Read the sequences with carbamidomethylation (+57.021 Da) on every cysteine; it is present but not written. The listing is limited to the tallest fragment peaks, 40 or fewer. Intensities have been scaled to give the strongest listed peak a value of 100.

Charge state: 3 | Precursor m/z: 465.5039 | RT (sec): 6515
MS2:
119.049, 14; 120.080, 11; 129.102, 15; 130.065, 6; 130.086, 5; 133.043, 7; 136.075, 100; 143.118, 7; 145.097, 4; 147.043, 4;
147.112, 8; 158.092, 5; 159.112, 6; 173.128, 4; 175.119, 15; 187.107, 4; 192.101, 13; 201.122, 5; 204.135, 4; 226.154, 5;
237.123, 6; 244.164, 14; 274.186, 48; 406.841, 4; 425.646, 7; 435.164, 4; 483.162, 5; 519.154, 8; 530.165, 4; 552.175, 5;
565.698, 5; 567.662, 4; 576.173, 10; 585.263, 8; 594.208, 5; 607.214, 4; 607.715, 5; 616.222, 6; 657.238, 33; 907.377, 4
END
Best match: YTACLCDDNPK and a calcium ion in place of two protons (+37.947 Da), position not fixed by the fragments (prob. 0.75)
Observed mass: 1393.490 Da
Fragment matches: 129.10 (y1-H2O); 130.09 (y1-NH3); 133.04 (imm. C(cam)); 136.08 (imm. Y); 147.11 (y1); 226.15 (y2-H2O); 237.12 (y4^2); 244.16 (y2); 565.70 (y9^2); 607.21 (y10-H2O^2); 607.72 (y10-H2O^2 M+1); 616.22 (y10^2)

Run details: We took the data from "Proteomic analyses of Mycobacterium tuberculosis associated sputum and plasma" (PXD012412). Organisms in this study: Mycobacterium tuberculosis and Homo sapiens. Recorded for this sample: extract: FASP tryptic digest. The sample was digested using trypsin. Acquisition details: instrument Q Exactive, fragmentation HCD.